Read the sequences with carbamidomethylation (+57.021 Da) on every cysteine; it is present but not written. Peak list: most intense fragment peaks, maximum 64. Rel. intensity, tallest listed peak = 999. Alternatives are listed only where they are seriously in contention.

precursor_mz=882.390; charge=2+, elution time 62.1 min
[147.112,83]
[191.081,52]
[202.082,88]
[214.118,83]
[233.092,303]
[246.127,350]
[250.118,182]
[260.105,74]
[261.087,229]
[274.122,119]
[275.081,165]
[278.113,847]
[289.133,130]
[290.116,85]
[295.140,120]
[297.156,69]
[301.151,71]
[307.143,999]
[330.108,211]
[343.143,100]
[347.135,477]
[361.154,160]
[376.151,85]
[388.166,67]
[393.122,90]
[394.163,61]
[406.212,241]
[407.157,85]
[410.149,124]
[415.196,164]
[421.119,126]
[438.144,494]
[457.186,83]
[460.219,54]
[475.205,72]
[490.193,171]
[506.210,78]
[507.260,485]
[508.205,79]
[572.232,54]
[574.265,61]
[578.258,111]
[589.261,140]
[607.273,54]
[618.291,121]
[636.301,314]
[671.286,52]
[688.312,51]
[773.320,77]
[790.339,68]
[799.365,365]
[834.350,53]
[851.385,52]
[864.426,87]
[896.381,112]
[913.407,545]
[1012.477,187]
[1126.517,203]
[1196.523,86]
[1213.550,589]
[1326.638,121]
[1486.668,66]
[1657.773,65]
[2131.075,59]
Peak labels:
mz,ion
147.112,y1
202.082,internal SN
214.118,internal NV
246.127,internal CL-CO
250.118,a2
260.105,b2-H2O
261.087,b2-NH3
274.122,internal CL
275.081,internal NC
278.113,b2
289.133,y2-H2O
290.116,y2-NH3
301.151,internal SNV
307.143,y2
343.143,internal CLS-H2O
361.154,internal CLS
376.151,internal YET-H2O
388.166,internal NCL
394.163,internal YET
406.212,y3
407.157,internal NYE
410.149,a3
415.196,internal SNVN
421.119,b3-NH3
438.144,b3
490.193,internal ETVC
507.260,y4
508.205,internal NYET
618.291,y5-H2O
636.301,y5
799.365,y6
834.350,b7-NH3
896.381,y7-NH3
913.407,y7
1012.477,y8
1126.517,y9
1196.523,y10-NH3
1213.550,y10
1326.638,y11
1486.668,y12
Top candidate: YNCLSNVNYETVCK (99%)
Elemental formula: C74H114N20O26S2
Explained intensity: 77%
Cleavages seen: 12 of 13
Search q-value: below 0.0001
Observed mass: 1762.765 Da

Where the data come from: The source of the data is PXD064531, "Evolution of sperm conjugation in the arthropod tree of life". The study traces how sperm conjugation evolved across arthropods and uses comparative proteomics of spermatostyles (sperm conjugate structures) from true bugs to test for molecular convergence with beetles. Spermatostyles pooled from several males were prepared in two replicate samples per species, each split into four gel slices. Conditions of this sample: organism: Cuerna striata; material: spermatostyles (pooled from several males); extract: SDS-PAGE gel slice, in-gel tryptic digest; fraction: gel slice 4. The peptides result from digestion with trypsin. Data were collected on Orbitrap Fusion Lumos.